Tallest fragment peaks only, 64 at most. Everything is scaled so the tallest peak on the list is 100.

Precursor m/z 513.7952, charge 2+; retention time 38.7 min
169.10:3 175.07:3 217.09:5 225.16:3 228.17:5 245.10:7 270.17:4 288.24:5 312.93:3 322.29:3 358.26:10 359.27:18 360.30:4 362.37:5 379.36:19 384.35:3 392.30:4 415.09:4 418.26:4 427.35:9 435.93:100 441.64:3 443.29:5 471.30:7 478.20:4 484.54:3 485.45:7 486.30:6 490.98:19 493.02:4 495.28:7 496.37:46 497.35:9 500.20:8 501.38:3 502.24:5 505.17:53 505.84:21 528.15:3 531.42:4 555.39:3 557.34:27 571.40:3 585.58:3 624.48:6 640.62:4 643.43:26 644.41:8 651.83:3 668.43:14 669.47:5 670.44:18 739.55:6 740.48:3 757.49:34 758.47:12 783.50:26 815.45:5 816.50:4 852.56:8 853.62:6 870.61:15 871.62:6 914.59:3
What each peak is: 288.24 [y2]; 359.27 [y3]; 496.37 [y4]; 643.43 [y5]; 322.29 [y5^2]; 757.49 [y6]; 379.36 [y6^2]; 870.61 [y7]; 435.93 [y7^2]; 384.35 [b4]; 531.42 [b5]; 668.43 [b6]; 852.56 [b8]; 505.17 [prec-H2O^2]; 360.30 [y3 iso1]; 497.35 [y4 iso1]; 644.41 [y5 iso1]; 669.47 [b6 iso1]; 758.47 [y6 iso1]; 871.62 [y7 iso1]
Hits:
1) GVLNFHALR (99%)
Calculated monoisotopic mass: 1025.5770 Da
Precursor mass error: -1.2 ppm
Bonds covered: 7 of 8
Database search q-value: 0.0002
Observed mass: 1025.576 Da

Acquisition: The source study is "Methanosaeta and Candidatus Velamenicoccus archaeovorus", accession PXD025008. The sample: run type: fraction series; organism: Methanosaeta and Candidatus Velamenicoccus archaeovorus (enrichment culture); material: cells; medium: methanogenic medium with limonene as carbon source; extract: 10 000 S pellet (10kS cells); fraction: gel slice 01. The peptides come from proteins digested with trypsin. The instrument was LTQ Orbitrap Velos, and the fragmentation method was CID. Low-resolution MS/MS; allow 0.5 m/z on fragment masses.